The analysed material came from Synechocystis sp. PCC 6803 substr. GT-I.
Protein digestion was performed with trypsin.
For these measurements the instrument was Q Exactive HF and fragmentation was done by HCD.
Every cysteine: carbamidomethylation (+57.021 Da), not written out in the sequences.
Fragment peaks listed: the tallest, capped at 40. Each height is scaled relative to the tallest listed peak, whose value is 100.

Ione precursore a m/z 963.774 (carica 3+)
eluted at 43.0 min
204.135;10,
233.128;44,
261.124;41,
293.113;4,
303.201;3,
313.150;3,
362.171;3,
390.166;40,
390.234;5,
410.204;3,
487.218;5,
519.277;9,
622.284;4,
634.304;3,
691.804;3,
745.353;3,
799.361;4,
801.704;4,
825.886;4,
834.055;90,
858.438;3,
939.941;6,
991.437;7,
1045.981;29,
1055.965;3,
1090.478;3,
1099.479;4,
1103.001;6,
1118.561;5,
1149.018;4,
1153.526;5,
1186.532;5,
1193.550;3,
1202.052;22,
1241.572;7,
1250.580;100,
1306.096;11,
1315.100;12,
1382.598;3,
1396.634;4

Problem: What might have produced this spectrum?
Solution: PYEPPTNPDVECRTDLEELDESVGK
Assignment confidence: 99%

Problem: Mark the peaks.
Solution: 204.14 = y2+ | 233.13 = a2+ | 261.12 = b2+ | 293.11 = YE internal | 303.20 = y3+ | 313.15 = PTN internal | 362.17 = a3+ | 390.17 = b3+ | 390.23 = y4+ | 410.20 = PPTN internal | 487.22 = b4+ | 519.28 = y5+ | 622.28 = PPTNPD internal | 634.30 = y6+ | 799.36 = b7+ | 825.89 = y14++ | 834.06 = y22+++ | 939.94 = y16++ | 1045.98 = y18++ | 1103.00 = y19++ | 1118.56 = y10+ | 1153.53 = y20++ | 1193.55 = y21-NH3++ | 1202.05 = y21++ | 1241.57 = y22-H2O++ | 1250.58 = y22++ | 1306.10 = y23-H2O++ | 1315.10 = y23++ | 1396.63 = y24++